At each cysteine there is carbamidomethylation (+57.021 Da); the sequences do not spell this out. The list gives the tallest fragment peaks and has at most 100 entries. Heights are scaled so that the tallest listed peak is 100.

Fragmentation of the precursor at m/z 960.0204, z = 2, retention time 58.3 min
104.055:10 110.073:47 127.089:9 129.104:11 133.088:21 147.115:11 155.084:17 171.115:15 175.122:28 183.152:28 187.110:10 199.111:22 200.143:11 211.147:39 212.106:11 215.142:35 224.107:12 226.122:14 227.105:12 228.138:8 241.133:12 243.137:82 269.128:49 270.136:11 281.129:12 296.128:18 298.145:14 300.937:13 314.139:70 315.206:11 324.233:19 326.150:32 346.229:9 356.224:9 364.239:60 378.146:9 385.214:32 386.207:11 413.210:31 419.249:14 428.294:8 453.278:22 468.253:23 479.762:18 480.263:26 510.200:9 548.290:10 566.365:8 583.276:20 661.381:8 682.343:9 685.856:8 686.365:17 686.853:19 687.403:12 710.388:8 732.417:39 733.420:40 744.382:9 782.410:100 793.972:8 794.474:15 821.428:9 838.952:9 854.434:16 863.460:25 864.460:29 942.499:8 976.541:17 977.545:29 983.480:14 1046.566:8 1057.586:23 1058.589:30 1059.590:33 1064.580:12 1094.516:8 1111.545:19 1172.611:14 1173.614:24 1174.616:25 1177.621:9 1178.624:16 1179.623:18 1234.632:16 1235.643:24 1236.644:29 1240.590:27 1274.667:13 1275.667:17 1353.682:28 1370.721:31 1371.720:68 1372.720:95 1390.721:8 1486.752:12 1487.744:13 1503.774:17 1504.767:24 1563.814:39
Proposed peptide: ELIPLLEQEATVDTGYK (near certain)
Elemental formula: C86H139N19O30; Monoisotopic mass: 1917.9935 Da; Error: +17.0 ppm; Intensity explained: 23%; Backbone bonds with an ion: 11 of 16; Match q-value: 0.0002; Measured neutral mass: 1918.026 Da; Stretches of unproven order: E1-L2, A10-V12, T14-Y16
Ion assignments: y1 at 147.12, y4 at 468.25, y5 at 583.28, y8 at 854.43, y9 at 983.48, y10 at 1111.55, y11 at 1240.59, y12 at 1353.68, y14 at 1563.81, y14++ at 782.41, y15++ at 838.95, b2 at 243.14, b3 at 356.22, b4 at 453.28, b5 at 566.37, y1-H2O at 129.10, y10-NH3 at 1094.52, a2 at 215.14, LIP internal at 324.23

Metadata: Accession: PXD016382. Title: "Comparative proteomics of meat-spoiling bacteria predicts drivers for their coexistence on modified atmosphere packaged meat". Sample details: material: bacterial cells; medium: meat simulation medium; time: exponential growth phase. The peptides result from digestion with trypsin. Run on Q Exactive HF-X, fragmented with HCD.